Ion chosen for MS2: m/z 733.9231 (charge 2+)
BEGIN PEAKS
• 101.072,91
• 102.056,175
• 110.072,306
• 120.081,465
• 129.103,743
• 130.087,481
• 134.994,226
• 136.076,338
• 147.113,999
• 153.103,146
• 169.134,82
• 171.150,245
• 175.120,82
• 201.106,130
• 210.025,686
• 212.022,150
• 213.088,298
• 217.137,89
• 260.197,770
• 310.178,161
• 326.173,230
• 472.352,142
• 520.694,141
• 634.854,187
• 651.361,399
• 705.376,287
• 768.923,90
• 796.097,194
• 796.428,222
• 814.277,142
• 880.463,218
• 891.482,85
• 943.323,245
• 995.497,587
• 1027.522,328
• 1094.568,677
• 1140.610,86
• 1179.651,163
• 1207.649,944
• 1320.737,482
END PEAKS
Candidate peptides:
  VVQSFRYDVILK | 98%
PTMs: none
Formula: C69H111N17O18
Calculated monoisotopic mass: 1465.8293 Da
Error: +1.6 ppm
Share of listed intensity explained: 61%
Backbone bonds with an ion: 6 of 11
From protein: Mitochondrial transcription rescue factor 1 (Mtres1, Q9CQF4)
Species: Mus musculus
Precursor neutral mass: 1465.832 Da
Residues the ladder does not order: Q3-Y7
Labelled peaks: 147.113 y(1), 260.197 y(2), 472.352 y(4), 634.854 y(10)^2, 880.463 b(7), 995.497 b(8), 1094.568 b(9), 1207.649 b(10), 1320.737 b(11), 129.103 y(1)-H2O, 130.087 y(1)-NH3, 310.178 b(3)-NH3, 171.150 a(2), 1179.651 a(10), 101.072 immonium Q, 120.081 immonium F, 136.076 immonium Y

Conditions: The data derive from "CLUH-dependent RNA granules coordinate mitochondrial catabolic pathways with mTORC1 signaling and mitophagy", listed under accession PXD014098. The biological material was derived from Mus musculus. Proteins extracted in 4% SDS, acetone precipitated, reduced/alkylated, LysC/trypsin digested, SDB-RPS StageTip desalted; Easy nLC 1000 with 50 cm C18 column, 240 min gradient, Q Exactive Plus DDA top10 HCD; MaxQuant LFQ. Sample details: material: primary hepatocytes; genotype: liver-specific Cluh knockout. Proteolysis was carried out with trypsin. Fragmentation | HCD.